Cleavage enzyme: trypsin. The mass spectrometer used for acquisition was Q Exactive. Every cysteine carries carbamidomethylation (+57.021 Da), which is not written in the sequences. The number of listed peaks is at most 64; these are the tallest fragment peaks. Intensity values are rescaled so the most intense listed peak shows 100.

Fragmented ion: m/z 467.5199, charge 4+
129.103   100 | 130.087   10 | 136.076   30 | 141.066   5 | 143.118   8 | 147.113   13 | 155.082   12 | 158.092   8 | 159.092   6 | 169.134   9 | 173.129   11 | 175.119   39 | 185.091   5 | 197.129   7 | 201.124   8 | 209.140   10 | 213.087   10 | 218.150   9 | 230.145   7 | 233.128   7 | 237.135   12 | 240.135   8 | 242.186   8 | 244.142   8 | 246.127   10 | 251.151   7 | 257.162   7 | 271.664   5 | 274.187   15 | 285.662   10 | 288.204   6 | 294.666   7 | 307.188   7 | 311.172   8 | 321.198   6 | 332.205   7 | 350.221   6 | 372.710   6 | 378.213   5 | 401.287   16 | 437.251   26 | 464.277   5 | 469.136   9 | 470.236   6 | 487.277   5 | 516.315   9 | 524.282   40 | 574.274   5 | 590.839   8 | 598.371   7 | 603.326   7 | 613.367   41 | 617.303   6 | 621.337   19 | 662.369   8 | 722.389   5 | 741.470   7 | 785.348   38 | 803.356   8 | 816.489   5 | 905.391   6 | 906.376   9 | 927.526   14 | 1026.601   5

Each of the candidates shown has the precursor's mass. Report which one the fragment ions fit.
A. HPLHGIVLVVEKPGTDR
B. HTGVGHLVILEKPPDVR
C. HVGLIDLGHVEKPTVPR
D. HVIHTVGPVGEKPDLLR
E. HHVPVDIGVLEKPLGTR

D, namely HVIHTVGPVGEKPDLLR.

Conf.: high, 99%
Fragment matches: y_1-NH3+ at 158.092 | y_1+ at 175.119 | a_2+ at 209.140 | b_2+ at 237.135 | b_4++ at 244.142 | b_5-H2O++ at 285.662 | y_2+ at 288.204 | b_5++ at 294.666 | y_5++ at 307.188 | int. GPVG at 311.172 | b_3-H2O+ at 332.205 | b_3+ at 350.221 | b_7++ at 372.710 | y_3+ at 401.287 | b_4+ at 487.277 | y_4+ at 516.315 | y_11++ at 590.839 | y_5+ at 613.367 | y_6+ at 741.470 | y_8+ at 927.526 | y_9+ at 1026.601